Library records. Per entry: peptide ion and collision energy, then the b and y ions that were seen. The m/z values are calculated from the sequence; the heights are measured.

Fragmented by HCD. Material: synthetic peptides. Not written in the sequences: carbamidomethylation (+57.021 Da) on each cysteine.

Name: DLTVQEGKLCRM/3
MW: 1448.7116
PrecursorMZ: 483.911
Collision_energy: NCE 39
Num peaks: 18
150.058 14 y1
229.118 41 b2
290.141 2 y4^2+
306.159 11 y2
330.166 8 b3
354.188 6 y5^2+
382.699 22 y6^2+
447.220 8 y7^2+
466.190 57 y3
511.250 25 y8^2+
560.784 19 y9^2+
579.274 88 y4
611.308 15 y10^2+
707.369 17 y5
764.391 100 y6
893.433 86 y7
1021.492 67 y8
1120.560 2 y9

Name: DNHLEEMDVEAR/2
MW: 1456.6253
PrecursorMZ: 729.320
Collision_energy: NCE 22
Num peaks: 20
175.119 3 y1
246.156 28 y2
367.136 51 b3
375.199 11 y3
474.267 27 y4
480.220 50 b4
589.294 11 y5
609.263 26 b5
614.785 100 y10^2+
671.806 52 y11^2+
738.305 16 b6
849.377 30 y7
869.346 7 b7
978.420 73 y8
984.373 19 b8
1083.441 8 b9
1091.504 49 y9
1212.484 17 b10
1228.563 3 y10
1283.521 3 b11

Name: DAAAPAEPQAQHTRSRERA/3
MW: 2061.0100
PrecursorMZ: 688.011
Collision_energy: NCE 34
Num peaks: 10
187.071 39 b2
246.156 3 y2
258.108 71 b3
329.146 11 b4
718.877 35 y12^2+
783.398 7 y13^2+
818.917 13 y14^2+
867.443 100 y15^2+
902.962 13 y16^2+
938.480 5 y17^2+

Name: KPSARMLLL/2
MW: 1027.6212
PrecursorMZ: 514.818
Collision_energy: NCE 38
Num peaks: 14
132.102 7 y1
226.155 4 b2
245.186 3 y2
384.224 1 b4
392.729 3 b7^2+
449.271 2 b8^2+
450.770 3 y8^2+
645.412 2 y5
671.366 1 b6
716.449 6 y6
784.450 3 b7
803.481 32 y7
897.534 1 b8
900.534 100 y8